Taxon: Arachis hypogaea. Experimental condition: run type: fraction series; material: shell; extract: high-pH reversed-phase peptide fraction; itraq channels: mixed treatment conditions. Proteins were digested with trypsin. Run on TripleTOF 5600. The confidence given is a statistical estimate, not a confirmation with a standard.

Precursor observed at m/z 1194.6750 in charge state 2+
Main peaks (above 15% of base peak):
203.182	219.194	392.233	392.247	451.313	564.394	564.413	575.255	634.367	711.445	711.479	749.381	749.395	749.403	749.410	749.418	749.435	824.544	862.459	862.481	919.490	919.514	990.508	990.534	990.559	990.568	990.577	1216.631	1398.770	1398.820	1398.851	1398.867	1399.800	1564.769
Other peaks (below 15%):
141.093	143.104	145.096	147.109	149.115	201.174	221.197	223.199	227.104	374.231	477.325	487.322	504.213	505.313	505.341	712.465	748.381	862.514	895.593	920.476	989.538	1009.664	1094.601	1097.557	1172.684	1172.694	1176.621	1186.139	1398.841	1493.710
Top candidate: (+304.21)-SLEDLGAPEYNAIFLK(+304.21)
Probability correct: 0.99
Modifications: an iTRAQ 8-plex tag on the N-terminus and an iTRAQ 8-plex tag on K16; Elemental formula: C96[13C]14H174N24[15N]2O32; Precursor mass error: +6.6 ppm; Share of listed intensity explained: 38%; Bonds covered: 12 of 15; Residues whose order the peaks leave open: L2-E3, P8-E9, Y10-N11
Annotation: 451.313 = y1 +K(+304.21), 564.394 = y2 +L, 711.479 = y3 +F, 824.544 = y4 +I, 895.593 = y5 +A, 1172.694 = y7 +YN, 1398.770 = y9 +PE, 392.247 = b1 +(+304.21)-S, 634.367 = b3 +LE, 749.395 = b4 +D, 862.481 = b5 +L, 919.514 = b6 +G, 990.534 = b7 +A, 1216.631 = b9 +PE, 1564.769 = b12 +YNA, 487.322 = b2-H2O, 477.325 = a2, 1186.139 = parent-NH3++